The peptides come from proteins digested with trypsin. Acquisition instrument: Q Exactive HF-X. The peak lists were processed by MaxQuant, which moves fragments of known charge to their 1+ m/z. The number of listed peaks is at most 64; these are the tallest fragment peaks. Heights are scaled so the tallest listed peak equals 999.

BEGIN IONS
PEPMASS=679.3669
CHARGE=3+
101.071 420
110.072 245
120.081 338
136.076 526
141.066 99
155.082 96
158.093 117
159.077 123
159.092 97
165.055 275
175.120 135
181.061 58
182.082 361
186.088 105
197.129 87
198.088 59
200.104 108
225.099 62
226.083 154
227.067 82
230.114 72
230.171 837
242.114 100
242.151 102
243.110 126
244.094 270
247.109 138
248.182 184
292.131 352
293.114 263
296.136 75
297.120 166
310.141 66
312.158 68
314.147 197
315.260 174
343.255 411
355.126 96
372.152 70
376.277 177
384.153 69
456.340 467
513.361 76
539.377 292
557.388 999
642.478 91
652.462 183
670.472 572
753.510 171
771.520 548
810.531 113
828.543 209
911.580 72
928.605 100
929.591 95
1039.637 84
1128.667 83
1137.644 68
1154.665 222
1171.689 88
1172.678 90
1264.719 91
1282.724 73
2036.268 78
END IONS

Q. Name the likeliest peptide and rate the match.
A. (tmt)-IITITGTQDQIQNAQY
Chance of being right: 0.99

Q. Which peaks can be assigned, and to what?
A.
182.08 y1
310.14 y2
343.26 b1
456.34 b2
557.39 b3
670.47 b4
771.52 b5
828.54 b6
929.59 b7
1172.68 b9
292.13 y2-H2O
293.11 y2-NH3
539.38 b3-H2O
652.46 b4-H2O
753.51 b5-H2O
810.53 b6-H2O
911.58 b7-H2O
1039.64 b8-H2O
1154.67 b9-H2O
1282.72 b10-H2O
315.26 a1
642.48 a4
141.07 internal-TG-H2O
158.09 internal-NA-CO
159.08 internal-TG
186.09 internal-NA
200.10 internal-AQ
230.11 internal-TQ
242.15 internal-QI
243.11 internal-QN
244.09 internal-QD
314.15 internal-QNA
372.15 internal-QDQ
101.07 immonium Q
136.08 immonium Y
230.17 whole tag

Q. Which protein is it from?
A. Heterogeneous nuclear ribonucleoprotein K (HNRNPK, P61978), residues 434 to 449.

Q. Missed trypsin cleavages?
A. Zero missed sites.

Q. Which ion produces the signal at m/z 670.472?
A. It is b4 at m/z 670.472: the first 4 residues (IITI), charge 1+.

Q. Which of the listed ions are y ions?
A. y1 and y2.